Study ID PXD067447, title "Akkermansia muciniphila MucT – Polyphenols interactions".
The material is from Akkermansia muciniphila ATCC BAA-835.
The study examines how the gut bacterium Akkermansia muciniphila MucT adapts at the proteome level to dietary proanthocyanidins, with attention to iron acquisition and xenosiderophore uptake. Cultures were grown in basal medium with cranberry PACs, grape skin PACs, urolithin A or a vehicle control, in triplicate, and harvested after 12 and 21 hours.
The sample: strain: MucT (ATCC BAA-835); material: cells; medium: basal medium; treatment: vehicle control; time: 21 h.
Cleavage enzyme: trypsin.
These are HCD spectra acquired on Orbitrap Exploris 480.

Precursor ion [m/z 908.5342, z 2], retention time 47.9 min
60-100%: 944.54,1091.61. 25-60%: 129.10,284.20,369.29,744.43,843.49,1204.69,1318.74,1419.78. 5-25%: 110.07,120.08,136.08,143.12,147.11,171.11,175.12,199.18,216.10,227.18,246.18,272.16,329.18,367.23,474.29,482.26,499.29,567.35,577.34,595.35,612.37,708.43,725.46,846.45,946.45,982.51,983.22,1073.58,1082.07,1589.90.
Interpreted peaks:
* 120.08 = imm. F
* 129.10 = y1-H2O
* 143.12 = internal LG-CO
* 147.11 = y1
* 171.11 = internal LG
* 199.18 = a2
* 216.10 = internal TN
* 227.18 = b2
* 246.18 = y2
* 272.16 = internal GIT
* 284.20 = b3
* 329.18 = internal ITN
* 474.29 = y4
* 595.35 = b6-NH3
* 612.37 = b6
* 708.43 = b7-NH3
* 725.46 = b7
* 744.43 = y7
* 843.49 = y8
* 944.54 = y9
* 1091.61 = y10
* 1204.69 = y11
* 1318.74 = y12
* 1419.78 = y13
* 1589.90 = y15
Assignment: LLGITNLFTVGNVEVVK - 99%
Mass error: +1.8 ppm | Backbone bonds with an ion: 12 of 16 | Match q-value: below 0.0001 | Protein: TonB-dependent receptor (Amuc_1684, B2UM58)